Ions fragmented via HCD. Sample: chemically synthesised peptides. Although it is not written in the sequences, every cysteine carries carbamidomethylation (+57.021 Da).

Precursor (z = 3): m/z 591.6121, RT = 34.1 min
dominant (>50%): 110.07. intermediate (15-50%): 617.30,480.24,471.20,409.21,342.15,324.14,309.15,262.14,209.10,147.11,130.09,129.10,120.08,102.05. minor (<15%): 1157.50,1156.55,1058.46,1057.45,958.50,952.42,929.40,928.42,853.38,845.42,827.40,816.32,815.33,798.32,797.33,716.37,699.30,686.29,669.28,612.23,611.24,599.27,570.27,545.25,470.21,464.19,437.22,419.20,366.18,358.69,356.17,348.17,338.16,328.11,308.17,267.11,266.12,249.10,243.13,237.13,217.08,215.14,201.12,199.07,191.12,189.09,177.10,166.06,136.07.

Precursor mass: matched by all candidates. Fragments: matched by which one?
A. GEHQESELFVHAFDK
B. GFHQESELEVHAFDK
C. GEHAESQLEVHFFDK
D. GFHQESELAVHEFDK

B (GFHQESELEVHAFDK). The counts of b and y ions that match are 10 for A, 16 for B, 4 for C and 11 for D.

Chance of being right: 0.99
Interpreted peaks: 110.07 -> Imm-H; 480.24 -> y4; 617.30 -> y5; 324.14 -> b3-H2O; 130.09 -> y1-NH3; 147.11 -> y1; 471.20 -> int HAFD; 342.15 -> b3; 129.10 -> y1-H2O; 409.21 -> y3; 120.08 -> Imm-F; 262.14 -> y2; 309.15 -> y5^2; 102.05 -> Imm-E; 209.10 -> int HA; 716.37 -> y6; 815.33 -> b7; 308.17 -> int VHA; 177.10 -> a2; 243.13 -> int EL; 266.12 -> int HQ; 845.42 -> y7; 797.33 -> b7-H2O; 437.22 -> int EVHA; 798.32 -> b7-NH3; 237.13 -> int VH; 215.14 -> int EL-CO; 356.17 -> int HAF; 686.29 -> b6; 348.17 -> int EVH-H2O; 1058.46 -> b9 isotope; 217.08 -> int ES; 470.21 -> b4; 199.07 -> int ES-H2O; 358.69 -> y6^2; 366.18 -> int EVH; 1057.45 -> b9; 189.09 -> int ES-CO; 928.42 -> b8; 958.50 -> y8; 827.40 -> y7-H2O